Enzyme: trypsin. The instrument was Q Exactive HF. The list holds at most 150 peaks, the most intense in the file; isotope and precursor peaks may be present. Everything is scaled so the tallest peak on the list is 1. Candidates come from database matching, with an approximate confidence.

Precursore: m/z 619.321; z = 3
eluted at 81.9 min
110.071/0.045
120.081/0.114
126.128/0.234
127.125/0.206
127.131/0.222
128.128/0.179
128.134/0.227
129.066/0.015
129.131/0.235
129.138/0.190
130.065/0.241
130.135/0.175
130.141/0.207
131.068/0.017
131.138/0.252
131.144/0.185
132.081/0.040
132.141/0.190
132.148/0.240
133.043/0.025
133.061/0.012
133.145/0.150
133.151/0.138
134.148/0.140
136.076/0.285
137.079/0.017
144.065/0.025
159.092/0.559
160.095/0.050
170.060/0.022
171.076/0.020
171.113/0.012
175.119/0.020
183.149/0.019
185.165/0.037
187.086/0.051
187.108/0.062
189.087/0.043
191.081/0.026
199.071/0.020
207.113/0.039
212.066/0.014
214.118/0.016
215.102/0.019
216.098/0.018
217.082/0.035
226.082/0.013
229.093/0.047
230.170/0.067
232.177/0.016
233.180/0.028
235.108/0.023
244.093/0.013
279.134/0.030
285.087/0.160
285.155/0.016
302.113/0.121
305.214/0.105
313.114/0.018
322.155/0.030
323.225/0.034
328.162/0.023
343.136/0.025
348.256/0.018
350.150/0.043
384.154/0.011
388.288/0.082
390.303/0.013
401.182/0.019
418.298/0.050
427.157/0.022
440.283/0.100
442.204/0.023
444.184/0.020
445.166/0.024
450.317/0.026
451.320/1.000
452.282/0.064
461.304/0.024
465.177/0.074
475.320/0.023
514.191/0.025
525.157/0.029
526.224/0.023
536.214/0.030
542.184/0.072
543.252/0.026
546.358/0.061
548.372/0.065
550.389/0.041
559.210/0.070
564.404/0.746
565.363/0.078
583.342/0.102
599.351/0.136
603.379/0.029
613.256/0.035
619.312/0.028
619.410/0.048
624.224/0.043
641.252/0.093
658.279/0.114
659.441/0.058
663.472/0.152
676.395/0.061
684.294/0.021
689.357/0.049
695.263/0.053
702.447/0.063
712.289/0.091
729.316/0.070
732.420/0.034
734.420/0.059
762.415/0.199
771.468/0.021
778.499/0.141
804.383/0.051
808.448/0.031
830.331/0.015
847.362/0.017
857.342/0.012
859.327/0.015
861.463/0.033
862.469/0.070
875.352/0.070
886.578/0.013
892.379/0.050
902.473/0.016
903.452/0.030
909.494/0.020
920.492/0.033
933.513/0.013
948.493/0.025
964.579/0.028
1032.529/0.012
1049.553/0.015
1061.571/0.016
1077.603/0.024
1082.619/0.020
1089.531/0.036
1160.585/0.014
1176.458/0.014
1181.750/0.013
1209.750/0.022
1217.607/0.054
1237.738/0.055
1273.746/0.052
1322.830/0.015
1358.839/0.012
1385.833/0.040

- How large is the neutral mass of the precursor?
  With 1.00728 as the proton mass, (m/z − 1.00728) × 3 = 1854.941 Da.

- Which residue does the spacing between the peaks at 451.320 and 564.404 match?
  Between the peaks lies a gap of 113.084, matching leucine or isoleucine (L/I), for which the residue mass is 113.084.

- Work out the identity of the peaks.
  y1 +K(+304.21) 451.320
y2 +L 564.404
y3 +V 663.472
y4 +D 778.499
y5 +W 964.579
b2 +DT 217.082
b4 +NN 445.166
b5 +N 559.210
b6 +V 658.279
b7 +A 729.316
b8 +Y 892.379
b2-H2O 199.071
b3-H2O 313.114
b4-H2O 427.157
b5-NH3 542.184
b6-NH3 641.252
b7-NH3 712.289
b8-NH3 875.352
b10-NH3 1176.458
a2 189.087
VA internal 171.113
DV-CO internal 187.108
AY-CO internal 207.113
NV internal 214.118
DV internal 215.102
TN internal 216.098
NN internal 229.093
AY internal 235.108
NVA internal 285.155
WD internal 302.113
YW-CO internal 322.155
NNV internal 328.162
NNN internal 343.136
YW internal 350.150
WDV internal 401.182
NNNV internal 442.204
TNNN internal 444.184
YWD internal 465.177
AYWD internal 536.214
immonium Y 136.076
immonium W 159.092
cleaved tag 305.214
tag reporter 126.128
tag reporter 127.125
tag reporter 127.131
tag reporter 128.128
tag reporter 128.134
tag reporter 129.131
tag reporter 129.138
tag reporter 130.135
tag reporter 130.141
tag reporter 131.138
tag reporter 131.144
tag reporter 132.141
tag reporter 132.148
tag reporter 133.145
tag reporter 133.151
tag reporter 134.148
immonium Y 13C 137.079
immonium W 13C 160.095

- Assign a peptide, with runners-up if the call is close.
  DTNNNVAYWDVLK(+304.21)
ID confidence: almost certain, 99%
Alternative assignments: nothing close

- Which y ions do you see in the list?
  y1, y2, y3, y4 and y5.

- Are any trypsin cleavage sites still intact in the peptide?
  It has none.

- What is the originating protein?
  WD repeat-containing protein 48 (Wdr48, A6I3Y0), residues 379 to 391.